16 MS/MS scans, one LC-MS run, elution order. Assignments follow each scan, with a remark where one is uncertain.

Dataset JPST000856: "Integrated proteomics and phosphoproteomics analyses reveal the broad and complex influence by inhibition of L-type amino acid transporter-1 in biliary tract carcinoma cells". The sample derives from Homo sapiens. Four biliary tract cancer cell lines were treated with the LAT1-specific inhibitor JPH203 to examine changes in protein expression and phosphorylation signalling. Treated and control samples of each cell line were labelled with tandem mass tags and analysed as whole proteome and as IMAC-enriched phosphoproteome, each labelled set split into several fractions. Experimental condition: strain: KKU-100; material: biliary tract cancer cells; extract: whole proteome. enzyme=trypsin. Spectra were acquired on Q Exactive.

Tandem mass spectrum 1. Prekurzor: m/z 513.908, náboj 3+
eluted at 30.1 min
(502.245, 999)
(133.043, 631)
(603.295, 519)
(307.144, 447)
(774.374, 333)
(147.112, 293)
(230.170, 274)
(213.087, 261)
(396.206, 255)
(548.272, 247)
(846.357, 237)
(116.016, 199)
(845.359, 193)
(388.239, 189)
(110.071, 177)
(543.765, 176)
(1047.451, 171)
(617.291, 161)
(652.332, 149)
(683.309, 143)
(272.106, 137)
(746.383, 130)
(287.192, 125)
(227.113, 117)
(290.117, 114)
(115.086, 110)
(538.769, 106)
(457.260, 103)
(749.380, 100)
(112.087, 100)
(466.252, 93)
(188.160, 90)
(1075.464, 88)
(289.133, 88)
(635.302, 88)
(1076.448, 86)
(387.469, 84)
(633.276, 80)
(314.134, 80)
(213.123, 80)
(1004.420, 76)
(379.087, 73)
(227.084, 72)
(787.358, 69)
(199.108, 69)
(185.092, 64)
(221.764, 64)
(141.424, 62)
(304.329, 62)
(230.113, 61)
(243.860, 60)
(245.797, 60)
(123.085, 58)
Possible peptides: not identified

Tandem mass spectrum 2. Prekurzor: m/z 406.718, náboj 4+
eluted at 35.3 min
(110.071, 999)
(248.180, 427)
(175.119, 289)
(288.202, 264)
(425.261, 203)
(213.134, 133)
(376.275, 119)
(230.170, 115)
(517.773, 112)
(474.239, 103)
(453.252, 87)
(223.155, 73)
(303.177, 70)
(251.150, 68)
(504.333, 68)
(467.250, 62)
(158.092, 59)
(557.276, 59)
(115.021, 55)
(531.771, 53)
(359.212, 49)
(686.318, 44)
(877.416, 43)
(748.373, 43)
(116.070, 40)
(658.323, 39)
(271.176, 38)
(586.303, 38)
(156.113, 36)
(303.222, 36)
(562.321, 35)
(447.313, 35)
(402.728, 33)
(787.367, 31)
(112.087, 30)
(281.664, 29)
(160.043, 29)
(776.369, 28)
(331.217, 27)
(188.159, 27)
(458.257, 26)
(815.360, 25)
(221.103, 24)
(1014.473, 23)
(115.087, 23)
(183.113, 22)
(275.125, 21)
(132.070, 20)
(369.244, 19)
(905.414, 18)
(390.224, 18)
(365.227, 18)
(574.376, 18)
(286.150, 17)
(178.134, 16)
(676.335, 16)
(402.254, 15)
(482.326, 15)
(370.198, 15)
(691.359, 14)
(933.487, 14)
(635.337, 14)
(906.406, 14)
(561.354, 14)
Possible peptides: no peptide assigned

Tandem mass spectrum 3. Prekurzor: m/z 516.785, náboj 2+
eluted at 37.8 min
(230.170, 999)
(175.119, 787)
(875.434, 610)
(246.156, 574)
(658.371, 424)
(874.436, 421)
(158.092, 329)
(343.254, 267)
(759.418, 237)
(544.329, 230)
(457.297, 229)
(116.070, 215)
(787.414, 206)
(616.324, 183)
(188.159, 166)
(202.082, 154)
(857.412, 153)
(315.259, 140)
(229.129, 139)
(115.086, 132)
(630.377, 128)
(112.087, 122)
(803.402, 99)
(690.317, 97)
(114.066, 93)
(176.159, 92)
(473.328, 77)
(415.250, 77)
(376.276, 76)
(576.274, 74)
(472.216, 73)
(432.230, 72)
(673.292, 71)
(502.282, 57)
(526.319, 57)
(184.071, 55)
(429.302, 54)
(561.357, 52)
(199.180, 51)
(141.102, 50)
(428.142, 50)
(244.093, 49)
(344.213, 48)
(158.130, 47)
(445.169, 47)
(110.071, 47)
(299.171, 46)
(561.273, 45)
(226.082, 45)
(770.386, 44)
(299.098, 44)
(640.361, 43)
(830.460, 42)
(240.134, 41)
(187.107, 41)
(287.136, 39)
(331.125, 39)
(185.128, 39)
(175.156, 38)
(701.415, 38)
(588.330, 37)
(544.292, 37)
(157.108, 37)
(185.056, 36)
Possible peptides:
#1 (+229.16)-LNSNEAR [good, 85%]
#2 something else [speculative, 15%]
Matched peaks:
tag ion	230.170
y1	175.119
y2	246.156
b4	658.371
y1-NH3	158.092
b1	343.254
a5	759.418
b3	544.329
b2	457.297
b5	787.414
internal NS	202.082
a1	315.259
y2-NH3	229.129
a4	630.377
imm. R-NH3	112.087
y6	690.317
y5	576.274
y4-NH3	472.216
y6-NH3	673.292
b3-H2O	526.319
internal NS-H2O	184.071
a2	429.302
internal NE	244.093
internal NSNE	445.169
internal NE-H2O	226.082
b5-NH3	770.386
b4-H2O	640.361
internal SNE	331.125
y1-H2O	157.108

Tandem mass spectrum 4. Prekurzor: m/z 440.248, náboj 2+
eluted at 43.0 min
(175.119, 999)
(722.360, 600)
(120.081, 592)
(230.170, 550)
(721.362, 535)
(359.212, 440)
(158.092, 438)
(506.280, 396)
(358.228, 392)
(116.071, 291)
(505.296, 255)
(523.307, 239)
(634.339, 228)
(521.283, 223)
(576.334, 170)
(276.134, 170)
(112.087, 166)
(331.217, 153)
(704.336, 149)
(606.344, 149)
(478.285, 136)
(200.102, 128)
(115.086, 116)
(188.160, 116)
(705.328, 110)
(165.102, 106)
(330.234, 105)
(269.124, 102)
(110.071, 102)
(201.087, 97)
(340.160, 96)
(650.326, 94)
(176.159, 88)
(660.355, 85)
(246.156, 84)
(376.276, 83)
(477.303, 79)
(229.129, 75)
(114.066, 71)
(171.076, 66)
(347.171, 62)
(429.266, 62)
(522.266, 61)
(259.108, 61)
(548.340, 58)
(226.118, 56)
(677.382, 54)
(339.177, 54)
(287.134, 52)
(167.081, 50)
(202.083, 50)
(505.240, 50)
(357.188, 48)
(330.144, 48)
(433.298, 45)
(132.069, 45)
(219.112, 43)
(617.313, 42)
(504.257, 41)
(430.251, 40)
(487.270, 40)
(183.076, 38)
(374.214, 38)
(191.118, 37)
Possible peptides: unknown

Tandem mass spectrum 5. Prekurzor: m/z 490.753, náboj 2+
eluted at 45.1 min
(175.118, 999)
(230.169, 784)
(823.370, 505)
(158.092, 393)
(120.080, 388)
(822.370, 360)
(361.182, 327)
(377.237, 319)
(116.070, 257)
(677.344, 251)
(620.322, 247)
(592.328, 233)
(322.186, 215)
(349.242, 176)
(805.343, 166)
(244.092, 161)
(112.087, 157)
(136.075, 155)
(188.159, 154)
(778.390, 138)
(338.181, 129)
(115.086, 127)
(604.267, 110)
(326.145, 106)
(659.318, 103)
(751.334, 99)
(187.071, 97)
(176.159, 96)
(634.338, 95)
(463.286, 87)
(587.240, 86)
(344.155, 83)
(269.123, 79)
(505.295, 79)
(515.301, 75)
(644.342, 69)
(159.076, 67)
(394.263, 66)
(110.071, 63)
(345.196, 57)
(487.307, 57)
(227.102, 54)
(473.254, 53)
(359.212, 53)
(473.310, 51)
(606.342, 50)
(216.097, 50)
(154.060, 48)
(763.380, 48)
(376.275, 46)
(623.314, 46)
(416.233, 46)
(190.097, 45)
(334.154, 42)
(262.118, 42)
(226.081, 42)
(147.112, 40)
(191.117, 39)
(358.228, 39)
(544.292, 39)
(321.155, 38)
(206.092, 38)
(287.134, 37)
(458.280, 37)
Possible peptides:
#1 (+229.16)-GADFGER [tentative, 60%]
#2 something else [tentative, 40%]
Matched peaks:
y1	175.118
tag ion	230.169
y1-NH3	158.092
imm. F	120.080
y3	361.182
b5	677.344
b4	620.322
a4	592.328
imm. R-NH3	112.087
y3-NH3	344.155
b3	473.254
b2	358.228
y2-NH3	287.134

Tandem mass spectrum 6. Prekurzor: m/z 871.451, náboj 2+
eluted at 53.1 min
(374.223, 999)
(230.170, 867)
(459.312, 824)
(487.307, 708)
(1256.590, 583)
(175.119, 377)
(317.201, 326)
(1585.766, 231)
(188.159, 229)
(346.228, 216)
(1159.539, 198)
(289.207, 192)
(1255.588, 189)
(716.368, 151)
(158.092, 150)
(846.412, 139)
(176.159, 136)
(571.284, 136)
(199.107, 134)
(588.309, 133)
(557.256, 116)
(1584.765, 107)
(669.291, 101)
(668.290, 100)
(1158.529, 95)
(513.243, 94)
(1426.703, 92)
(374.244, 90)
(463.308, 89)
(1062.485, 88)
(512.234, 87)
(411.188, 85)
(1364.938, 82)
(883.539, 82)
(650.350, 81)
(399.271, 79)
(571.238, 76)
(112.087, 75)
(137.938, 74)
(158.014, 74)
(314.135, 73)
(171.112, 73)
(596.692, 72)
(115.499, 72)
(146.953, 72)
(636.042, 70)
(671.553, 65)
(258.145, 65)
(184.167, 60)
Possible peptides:
#1 (+229.16)-SGLPPSEEQPTSQR [good, 90%]
Matched peaks:
b2	374.223
tag ion	230.170
a3	459.312
b3	487.307
y1	175.119
b1	317.201
a2	346.228
a1	289.207
y11	1255.588
y6	716.368
y1-NH3	158.092
y5-NH3	571.284
internal PT	199.107
y5	588.309
internal PPSEEQ	668.290
y10	1158.529
internal PPSE	411.188
internal PSEEQ	571.238
imm. R-NH3	112.087
internal PSE	314.135
internal GL	171.112

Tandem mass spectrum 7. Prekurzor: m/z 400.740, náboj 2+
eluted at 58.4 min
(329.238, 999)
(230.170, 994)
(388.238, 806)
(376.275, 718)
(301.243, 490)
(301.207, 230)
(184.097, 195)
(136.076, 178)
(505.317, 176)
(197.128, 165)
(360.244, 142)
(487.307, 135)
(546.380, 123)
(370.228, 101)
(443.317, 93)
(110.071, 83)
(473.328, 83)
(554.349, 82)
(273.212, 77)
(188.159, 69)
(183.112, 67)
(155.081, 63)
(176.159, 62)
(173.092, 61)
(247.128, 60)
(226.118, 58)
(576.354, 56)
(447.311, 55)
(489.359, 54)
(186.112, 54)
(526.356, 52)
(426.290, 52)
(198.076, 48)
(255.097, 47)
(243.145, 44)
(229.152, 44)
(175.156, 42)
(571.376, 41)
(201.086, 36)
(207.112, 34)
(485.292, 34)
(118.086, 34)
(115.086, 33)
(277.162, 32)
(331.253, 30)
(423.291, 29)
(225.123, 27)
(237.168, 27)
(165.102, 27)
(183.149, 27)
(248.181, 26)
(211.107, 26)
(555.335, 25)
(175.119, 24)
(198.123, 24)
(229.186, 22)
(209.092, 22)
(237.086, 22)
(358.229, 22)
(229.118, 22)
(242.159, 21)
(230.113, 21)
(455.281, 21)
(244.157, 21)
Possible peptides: no reliable match

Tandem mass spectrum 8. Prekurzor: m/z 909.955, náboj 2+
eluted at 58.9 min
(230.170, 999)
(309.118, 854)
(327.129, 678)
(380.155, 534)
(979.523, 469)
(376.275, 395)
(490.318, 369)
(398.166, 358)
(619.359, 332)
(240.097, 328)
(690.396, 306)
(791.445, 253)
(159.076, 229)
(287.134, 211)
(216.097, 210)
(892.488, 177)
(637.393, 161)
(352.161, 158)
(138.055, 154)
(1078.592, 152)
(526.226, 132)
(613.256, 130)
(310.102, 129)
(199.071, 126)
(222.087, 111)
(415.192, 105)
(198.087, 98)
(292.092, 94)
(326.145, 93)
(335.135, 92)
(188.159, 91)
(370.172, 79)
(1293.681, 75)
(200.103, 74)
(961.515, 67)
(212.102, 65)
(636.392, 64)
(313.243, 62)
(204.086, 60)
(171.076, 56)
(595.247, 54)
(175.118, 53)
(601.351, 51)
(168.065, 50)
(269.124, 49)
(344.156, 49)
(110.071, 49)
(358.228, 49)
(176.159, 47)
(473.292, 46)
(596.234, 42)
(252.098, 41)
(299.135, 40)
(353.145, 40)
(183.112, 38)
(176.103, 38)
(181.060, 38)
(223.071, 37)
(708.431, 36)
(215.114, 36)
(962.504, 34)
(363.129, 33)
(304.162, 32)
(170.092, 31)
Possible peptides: unknown

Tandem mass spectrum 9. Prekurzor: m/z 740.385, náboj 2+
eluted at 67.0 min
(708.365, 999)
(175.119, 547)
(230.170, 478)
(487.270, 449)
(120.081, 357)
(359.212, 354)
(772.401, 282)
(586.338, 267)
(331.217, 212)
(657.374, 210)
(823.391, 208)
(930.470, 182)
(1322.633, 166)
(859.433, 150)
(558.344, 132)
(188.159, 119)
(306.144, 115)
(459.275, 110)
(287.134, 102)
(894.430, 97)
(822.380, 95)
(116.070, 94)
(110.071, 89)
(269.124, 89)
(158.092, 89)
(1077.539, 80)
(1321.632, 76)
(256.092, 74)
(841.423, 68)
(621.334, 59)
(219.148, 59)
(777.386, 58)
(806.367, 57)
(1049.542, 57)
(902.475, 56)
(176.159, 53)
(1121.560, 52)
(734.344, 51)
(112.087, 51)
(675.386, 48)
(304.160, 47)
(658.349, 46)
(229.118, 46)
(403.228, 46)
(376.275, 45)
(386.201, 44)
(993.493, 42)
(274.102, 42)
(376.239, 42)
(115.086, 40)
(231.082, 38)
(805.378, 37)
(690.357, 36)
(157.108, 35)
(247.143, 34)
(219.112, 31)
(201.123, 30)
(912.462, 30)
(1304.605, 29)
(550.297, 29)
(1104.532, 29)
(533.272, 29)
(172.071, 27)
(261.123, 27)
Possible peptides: no confident match

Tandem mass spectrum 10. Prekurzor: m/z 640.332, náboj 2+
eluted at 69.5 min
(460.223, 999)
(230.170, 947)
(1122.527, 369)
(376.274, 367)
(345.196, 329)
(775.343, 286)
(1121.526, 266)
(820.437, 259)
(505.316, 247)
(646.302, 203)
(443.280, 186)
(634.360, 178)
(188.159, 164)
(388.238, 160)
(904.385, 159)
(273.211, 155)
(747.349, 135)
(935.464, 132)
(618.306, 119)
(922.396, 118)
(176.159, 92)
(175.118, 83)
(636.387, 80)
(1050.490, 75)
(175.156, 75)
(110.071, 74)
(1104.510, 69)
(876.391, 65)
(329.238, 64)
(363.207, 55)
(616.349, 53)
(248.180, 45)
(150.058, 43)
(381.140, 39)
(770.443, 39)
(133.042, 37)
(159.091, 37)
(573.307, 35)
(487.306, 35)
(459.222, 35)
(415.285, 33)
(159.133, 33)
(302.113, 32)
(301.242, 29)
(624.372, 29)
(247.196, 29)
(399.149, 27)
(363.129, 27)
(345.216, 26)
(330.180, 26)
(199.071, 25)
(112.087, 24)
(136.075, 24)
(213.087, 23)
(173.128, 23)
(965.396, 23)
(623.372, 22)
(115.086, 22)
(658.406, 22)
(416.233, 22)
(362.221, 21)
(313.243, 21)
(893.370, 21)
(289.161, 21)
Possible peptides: no reliable match

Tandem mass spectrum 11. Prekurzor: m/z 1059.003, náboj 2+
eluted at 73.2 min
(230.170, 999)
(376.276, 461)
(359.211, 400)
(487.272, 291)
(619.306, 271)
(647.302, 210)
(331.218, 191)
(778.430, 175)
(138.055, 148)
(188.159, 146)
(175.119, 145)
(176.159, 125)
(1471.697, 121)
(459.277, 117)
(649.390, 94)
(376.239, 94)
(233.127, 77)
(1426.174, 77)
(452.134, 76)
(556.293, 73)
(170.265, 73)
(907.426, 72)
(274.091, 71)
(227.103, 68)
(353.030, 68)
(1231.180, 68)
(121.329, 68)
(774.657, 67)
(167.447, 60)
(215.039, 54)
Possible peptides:
#1 (+229.16)-EQC(+57.02)PYTSEDEC(+57.02)IK(+229.16) [good, 90%]
Matched peaks:
tag ion	230.170
y1	376.276
b1	359.211
b2	487.272
a3	619.306
b3	647.302
a1	331.218
y4	778.430
a2	459.277
y3	649.390
b5	907.426

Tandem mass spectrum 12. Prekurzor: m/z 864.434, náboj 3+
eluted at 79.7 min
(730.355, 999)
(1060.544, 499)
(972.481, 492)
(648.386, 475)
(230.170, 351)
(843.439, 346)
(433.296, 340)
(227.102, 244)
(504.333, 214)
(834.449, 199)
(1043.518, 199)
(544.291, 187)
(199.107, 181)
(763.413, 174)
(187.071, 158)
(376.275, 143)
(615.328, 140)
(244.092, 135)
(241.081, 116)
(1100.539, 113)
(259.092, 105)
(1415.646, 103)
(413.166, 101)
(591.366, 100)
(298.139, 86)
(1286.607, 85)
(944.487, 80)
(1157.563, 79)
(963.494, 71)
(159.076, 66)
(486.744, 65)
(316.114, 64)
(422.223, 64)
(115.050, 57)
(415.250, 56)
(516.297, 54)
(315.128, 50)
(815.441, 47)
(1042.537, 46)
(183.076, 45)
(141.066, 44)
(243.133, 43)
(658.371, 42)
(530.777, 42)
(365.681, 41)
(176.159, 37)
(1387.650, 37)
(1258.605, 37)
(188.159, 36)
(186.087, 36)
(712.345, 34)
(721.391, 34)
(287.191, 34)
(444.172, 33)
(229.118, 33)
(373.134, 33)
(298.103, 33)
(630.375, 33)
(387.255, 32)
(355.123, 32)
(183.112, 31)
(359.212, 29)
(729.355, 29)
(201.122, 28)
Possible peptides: no reliable match

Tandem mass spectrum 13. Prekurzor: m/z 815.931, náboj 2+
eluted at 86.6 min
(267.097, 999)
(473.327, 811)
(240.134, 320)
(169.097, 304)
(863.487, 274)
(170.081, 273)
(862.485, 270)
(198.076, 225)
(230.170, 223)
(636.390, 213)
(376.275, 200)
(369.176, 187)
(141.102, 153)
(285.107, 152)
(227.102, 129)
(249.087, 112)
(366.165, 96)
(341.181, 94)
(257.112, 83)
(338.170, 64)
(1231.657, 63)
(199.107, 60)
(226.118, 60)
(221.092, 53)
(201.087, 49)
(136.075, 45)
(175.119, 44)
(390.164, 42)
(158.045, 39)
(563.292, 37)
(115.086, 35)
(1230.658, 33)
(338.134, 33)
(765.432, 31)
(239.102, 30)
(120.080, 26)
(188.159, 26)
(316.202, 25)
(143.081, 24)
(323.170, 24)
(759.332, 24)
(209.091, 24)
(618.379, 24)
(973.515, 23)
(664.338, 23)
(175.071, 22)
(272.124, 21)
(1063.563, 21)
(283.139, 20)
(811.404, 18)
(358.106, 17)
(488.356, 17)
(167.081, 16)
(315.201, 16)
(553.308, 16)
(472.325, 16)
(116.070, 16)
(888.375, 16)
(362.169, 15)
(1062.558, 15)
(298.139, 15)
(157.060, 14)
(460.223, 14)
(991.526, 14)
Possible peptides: unknown

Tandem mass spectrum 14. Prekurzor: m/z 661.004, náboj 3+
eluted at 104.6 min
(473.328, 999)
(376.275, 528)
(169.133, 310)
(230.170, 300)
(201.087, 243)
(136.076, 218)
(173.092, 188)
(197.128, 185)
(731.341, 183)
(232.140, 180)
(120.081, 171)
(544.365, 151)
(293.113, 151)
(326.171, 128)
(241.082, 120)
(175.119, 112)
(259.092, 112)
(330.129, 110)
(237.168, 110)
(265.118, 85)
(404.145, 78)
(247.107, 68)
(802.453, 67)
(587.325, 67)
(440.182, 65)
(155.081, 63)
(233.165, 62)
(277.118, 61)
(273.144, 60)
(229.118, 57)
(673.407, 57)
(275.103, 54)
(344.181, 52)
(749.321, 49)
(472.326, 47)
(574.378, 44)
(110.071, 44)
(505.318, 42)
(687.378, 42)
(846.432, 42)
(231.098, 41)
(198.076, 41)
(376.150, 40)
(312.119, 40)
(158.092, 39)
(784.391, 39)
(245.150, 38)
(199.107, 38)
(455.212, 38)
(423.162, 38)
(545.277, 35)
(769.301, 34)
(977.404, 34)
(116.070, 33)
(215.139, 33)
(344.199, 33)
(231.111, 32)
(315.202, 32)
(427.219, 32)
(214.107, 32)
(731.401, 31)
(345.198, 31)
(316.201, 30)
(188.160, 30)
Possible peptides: unknown

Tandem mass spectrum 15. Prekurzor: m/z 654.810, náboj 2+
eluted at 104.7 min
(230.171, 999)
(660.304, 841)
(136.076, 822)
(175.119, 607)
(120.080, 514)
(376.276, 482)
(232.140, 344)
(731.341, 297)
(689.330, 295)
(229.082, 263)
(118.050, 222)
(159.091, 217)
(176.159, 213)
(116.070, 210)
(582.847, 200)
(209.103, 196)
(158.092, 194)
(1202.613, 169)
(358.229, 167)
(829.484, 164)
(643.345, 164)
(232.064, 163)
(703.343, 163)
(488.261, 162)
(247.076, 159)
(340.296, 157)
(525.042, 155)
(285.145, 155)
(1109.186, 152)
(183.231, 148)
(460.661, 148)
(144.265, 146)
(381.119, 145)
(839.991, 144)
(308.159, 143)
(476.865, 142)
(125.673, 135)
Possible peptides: none found

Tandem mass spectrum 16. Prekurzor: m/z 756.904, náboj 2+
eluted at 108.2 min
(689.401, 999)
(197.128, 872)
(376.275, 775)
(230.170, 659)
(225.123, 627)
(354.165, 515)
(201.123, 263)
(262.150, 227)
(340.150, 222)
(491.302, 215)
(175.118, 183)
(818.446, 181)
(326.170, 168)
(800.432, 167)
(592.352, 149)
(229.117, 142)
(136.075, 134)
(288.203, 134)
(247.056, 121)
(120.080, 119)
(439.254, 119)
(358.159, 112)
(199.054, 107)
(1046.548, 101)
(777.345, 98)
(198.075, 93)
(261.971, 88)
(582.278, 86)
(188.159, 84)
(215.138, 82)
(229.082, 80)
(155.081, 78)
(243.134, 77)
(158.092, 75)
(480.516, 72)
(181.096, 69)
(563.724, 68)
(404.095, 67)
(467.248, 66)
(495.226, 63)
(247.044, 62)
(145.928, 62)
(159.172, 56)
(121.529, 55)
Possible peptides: unassigned